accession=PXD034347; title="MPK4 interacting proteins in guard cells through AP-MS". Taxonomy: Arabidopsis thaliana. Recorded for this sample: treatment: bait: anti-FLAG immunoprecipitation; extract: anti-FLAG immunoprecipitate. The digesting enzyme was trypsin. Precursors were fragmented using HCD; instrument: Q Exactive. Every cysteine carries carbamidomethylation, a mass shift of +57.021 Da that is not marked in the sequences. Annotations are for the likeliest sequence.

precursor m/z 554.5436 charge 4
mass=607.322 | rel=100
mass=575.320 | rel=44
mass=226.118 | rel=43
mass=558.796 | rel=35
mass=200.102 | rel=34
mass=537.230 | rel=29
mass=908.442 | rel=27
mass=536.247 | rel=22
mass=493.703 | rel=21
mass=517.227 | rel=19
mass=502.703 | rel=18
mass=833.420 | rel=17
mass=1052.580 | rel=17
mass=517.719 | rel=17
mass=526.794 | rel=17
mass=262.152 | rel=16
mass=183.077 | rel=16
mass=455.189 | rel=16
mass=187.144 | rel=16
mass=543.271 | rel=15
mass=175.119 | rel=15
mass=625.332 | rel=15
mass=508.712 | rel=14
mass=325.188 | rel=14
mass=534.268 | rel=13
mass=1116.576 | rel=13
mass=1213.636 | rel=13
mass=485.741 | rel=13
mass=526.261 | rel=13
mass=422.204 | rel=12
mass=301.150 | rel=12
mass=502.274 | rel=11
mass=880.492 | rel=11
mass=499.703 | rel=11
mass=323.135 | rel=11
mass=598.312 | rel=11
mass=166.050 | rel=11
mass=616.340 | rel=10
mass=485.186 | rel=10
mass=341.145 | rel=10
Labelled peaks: y9 (1116.576); y9^2 (558.796); y10 +P (1213.636); y10^2 (607.322); b2 +AQ (200.102); b3 +T (301.150); b5 +PQ (526.261); b6 +V (625.332); y9-64 (1052.580); y9-64^2 (526.794); y10-64^2 (575.320); y10-18^2 (598.312); b2-17 (183.077); internal-PQV (325.188)
Interpretation: AQTPQVYTIPPPREQM(+15.99)SKK (90%)
Modifications: oxidation on M16 | Chemical formula: C97H159N27O30S | Monoisotopic mass: 2214.1467 Da